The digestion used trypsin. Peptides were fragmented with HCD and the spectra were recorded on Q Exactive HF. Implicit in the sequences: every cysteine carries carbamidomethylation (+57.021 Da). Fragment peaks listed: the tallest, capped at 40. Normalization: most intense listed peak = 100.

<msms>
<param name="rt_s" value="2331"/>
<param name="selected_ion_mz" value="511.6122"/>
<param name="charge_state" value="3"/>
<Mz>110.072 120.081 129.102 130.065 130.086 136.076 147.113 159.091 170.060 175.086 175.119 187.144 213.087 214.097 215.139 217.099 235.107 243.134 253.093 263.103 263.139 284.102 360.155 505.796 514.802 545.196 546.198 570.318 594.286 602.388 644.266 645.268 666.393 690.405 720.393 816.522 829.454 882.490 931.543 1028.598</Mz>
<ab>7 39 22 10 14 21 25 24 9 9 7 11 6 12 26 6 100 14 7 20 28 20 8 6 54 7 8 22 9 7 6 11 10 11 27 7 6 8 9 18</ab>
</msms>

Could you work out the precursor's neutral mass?
Using (m/z − 1.00728) × 3, the mass is 1531.815 Da.

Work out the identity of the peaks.
120.081 Imm-F, 129.102 y1-H2O, 130.086 y1-NH3, 147.113 y1, 187.144 int(TI-CO), 213.087 int(PD), 215.139 int(TI), 235.107 a2, 243.134 int(LE), 263.103 b2, 505.796 y9-H2O²⁺, 514.802 y9²⁺, 570.318 y10-H2O²⁺, 602.388 y5, 816.522 y7, 931.543 y8, 1028.598 y9

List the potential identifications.
DFLEPDTIKDLVK (0.99)

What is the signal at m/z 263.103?
The ion b2 gives the peak at m/z 263.103; it corresponds to the first 2 residues (DF), charge 1+.

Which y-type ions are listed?
y1, y5, y7, y8 and y9.